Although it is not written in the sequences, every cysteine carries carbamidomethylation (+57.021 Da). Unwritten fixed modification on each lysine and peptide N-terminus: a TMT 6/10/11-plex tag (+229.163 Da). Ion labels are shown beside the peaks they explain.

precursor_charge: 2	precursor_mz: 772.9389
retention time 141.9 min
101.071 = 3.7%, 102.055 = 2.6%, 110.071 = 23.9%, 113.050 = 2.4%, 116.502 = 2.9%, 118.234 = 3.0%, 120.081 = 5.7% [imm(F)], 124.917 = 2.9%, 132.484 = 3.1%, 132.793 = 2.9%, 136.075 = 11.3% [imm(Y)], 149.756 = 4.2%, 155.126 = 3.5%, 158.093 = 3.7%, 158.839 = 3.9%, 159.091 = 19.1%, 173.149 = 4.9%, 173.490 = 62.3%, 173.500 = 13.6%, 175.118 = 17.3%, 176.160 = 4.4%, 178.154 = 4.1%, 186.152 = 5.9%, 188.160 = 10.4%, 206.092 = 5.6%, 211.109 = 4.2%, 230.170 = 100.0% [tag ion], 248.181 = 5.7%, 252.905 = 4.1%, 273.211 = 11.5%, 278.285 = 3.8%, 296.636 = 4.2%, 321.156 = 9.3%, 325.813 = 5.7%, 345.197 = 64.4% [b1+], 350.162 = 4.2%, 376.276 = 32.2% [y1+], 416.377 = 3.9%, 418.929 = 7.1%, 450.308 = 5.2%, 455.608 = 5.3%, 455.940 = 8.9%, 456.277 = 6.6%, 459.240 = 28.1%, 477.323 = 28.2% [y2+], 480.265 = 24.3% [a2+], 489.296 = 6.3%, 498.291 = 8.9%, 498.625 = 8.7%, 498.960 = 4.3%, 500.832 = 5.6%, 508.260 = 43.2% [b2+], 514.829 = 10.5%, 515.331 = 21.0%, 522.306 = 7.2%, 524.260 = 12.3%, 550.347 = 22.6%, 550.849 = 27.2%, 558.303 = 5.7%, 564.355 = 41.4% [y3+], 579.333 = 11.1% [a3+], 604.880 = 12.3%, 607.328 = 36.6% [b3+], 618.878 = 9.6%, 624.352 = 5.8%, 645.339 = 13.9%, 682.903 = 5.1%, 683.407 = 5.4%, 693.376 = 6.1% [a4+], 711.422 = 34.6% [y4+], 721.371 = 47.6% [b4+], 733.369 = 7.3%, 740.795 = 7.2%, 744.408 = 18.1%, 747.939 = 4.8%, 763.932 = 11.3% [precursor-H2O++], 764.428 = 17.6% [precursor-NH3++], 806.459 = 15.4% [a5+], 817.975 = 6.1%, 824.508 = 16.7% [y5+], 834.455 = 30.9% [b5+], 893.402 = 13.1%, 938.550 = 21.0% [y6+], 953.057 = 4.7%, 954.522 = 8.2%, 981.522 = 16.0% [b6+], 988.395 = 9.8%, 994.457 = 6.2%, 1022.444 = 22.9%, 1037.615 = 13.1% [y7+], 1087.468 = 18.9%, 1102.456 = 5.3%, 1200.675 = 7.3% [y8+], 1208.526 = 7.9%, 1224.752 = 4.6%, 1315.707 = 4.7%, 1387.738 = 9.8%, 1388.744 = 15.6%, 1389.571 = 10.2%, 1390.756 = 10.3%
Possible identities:
- DYVNLFSTK, very high
Mods: only the fixed ones; Chemical formula: C66[13C]8H115N13[15N]2O20; Calculated monoisotopic mass: 1543.8652 Da; Error: -1.3 ppm; Explained intensity: 47%; Measured neutral mass: 1543.863 Da; Residues the ladder does not order: none

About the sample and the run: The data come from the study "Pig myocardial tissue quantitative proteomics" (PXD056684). Material from Sus scrofa domesticus was analysed. Sample details: strain: Large White; material: myocardial tissue. The digest was prepared with trypsin. Note that the data were acquired on Orbitrap Fusion with HCD fragmentation.